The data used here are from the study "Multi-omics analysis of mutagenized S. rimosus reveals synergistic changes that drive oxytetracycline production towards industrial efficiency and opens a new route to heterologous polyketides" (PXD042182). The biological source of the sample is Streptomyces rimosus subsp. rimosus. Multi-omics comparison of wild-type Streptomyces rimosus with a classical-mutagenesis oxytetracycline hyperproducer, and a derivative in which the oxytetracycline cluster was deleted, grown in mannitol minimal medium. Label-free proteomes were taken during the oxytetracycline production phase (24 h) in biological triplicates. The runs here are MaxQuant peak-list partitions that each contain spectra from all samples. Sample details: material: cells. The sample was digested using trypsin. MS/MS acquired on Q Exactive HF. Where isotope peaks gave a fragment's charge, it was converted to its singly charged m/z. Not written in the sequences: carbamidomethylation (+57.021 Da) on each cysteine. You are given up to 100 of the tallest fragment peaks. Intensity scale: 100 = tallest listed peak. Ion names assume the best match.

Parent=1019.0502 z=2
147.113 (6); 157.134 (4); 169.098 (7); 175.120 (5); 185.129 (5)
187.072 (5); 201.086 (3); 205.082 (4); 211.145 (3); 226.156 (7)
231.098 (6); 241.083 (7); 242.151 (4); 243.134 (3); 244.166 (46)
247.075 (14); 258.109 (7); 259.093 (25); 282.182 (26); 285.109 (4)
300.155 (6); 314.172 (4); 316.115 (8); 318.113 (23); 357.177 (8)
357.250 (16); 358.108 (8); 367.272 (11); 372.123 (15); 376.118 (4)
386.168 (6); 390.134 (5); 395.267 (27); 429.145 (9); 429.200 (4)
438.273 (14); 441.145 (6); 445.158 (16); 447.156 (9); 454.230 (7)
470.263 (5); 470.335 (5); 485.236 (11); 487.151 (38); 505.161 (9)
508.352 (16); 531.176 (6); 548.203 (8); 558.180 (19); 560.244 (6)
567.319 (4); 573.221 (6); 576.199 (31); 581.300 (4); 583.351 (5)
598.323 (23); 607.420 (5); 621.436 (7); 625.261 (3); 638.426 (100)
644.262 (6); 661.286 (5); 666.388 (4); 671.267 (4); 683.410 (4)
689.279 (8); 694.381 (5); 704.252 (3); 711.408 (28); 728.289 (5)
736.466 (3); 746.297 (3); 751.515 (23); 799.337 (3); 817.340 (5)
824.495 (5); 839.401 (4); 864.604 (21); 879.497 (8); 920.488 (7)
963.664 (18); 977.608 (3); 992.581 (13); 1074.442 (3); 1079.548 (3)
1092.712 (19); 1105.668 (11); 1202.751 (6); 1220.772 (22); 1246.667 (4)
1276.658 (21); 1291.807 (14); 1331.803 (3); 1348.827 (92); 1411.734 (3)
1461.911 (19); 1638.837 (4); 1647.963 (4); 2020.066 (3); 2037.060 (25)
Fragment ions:
mz,ion
147.113,y1
244.166,y2
357.250,y3
470.335,y4
638.426,y6
751.515,y7
864.604,y8
963.664,y9
1092.712,y10
1220.772,y11
1291.807,y12
1348.827,y13
1461.911,y14
1647.963,y16
824.495,y16++
259.093,b2
390.134,b3
505.161,b4
576.199,b5
689.279,b6
746.297,b7
817.340,b8
1074.442,b10
226.156,y2-H2O
1202.751,y11-H2O
1331.803,y13-NH3
241.083,b2-H2O
372.123,b3-H2O
487.151,b4-H2O
671.267,b6-H2O
728.289,b7-H2O
799.337,b8-H2O
231.098,a2
548.203,a5
661.286,a6
157.134,int AI-CO
169.098,int PA
185.129,int AI
187.072,int DA
211.145,int LP
242.151,int AIG
247.075,int MD
258.109,int QE
282.182,int LPA
300.155,int DAI
318.113,int MDA
357.177,int QEV
358.108,int EMD-H2O
376.118,int EMD
386.168,int GAQE
395.267,int LLPA
447.156,int EMDA
470.263,int QEVL
Suggested sequence: EEMDAIGAQEVLLPALLPK
Estimated confidence: 0.99
Also possible: none found
Modified residues: none | Elemental formula: C91H153N21O29S | Theoretical neutral mass: 2036.0864 Da | Precursor mass error: -0.3 ppm | Share of listed intensity explained: 68% | Bonds covered: 16 of 18 | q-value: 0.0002 | Species: Streptomyces rimosus